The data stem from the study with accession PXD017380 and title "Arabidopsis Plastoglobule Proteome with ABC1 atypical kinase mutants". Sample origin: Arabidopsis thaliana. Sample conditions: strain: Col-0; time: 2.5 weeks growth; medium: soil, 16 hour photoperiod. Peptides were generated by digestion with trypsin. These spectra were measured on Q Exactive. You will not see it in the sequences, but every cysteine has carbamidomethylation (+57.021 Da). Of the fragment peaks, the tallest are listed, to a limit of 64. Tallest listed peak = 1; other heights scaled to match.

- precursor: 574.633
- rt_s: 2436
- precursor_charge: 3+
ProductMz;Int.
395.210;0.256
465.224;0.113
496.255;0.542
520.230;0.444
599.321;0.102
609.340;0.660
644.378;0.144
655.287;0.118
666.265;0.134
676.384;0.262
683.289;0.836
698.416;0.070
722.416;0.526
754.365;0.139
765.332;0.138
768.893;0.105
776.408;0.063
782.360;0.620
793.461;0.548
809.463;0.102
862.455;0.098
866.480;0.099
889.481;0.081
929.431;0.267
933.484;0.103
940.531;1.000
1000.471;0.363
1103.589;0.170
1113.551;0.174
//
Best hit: HNGPNYVFALLTGYR
Assignment confidence: 0.99
Other possibilities: none in contention
Measured neutral mass: 1720.877 Da
Identified fragments: 395.210 (y_3), 496.255 (y_4), 609.340 (y_5), 722.416 (y_6), 793.461 (y_7), 940.531 (y_8), 520.230 (b_5), 683.289 (b_6), 782.360 (b_7), 929.431 (b_8), 465.224 (b_8^2), 1000.471 (b_9), 1113.551 (b_10), 666.265 (b_6-17), 765.332 (b_7-17), 754.365 (a_7)